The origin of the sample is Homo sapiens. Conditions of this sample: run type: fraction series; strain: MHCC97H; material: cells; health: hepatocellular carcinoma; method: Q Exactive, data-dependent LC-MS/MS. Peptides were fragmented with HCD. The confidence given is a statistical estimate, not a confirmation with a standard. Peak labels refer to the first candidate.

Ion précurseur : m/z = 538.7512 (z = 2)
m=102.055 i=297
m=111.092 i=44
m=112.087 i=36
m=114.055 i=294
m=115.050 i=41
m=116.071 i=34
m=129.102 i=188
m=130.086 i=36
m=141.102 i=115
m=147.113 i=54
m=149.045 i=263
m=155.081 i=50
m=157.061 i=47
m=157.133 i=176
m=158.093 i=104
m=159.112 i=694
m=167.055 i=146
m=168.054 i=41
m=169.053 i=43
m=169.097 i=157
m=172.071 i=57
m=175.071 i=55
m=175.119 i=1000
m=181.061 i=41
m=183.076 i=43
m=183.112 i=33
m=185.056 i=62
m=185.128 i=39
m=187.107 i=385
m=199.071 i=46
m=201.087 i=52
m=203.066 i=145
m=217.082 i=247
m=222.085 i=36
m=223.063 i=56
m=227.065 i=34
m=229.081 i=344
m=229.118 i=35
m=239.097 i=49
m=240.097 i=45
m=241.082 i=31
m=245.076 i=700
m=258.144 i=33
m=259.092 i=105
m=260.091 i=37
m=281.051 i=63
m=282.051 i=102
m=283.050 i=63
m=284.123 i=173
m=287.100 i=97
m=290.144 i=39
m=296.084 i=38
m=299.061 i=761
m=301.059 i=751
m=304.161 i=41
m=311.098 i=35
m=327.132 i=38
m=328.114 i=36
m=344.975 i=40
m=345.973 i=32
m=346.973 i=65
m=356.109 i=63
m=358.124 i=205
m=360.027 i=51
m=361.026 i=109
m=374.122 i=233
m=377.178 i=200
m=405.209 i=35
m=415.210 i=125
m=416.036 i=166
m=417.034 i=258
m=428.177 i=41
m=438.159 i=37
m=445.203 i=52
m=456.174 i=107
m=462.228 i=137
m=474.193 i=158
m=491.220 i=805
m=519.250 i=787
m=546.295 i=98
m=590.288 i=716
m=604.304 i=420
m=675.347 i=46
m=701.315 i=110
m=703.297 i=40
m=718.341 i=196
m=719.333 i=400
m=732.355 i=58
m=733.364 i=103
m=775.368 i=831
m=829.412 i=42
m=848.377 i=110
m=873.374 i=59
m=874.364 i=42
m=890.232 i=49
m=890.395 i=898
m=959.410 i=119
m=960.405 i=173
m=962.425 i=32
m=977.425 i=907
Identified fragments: 175.12 -> y1 | 290.14 -> y2 | 377.18 -> y3 | 491.22 -> y4 | 604.30 -> y5 | 718.34 -> y6 | 775.37 -> y7 | 890.40 -> y8 | 977.43 -> y9 | 187.11 -> b2 | 158.09 -> y1-NH3 | 474.19 -> y4-NH3 | 701.32 -> y6-NH3 | 873.37 -> y8-NH3 | 959.41 -> y9-H2O | 960.41 -> y9-NH3 | 169.10 -> b2-H2O | 284.12 -> b3-H2O | 456.17 -> b5-NH3 | 159.11 -> a2 | 172.07 -> int GN | 175.07 -> int SD-CO | 185.06 -> int SD-H2O | 203.07 -> int SD | 287.10 -> int DGN | 112.09 -> imm(R-NH3)
Proposed peptide: VSDGNINSDR
Assignment confidence: 99%
PTMs: none | Share of listed intensity explained: 44% | Cleavages seen: 9 of 9 | Protein: Spectrin beta chain, non-erythrocytic 1 (SPTBN1, Q01082) | Species: Homo sapiens | Observed mass: 1075.488 Da | Residues whose order the peaks leave open: none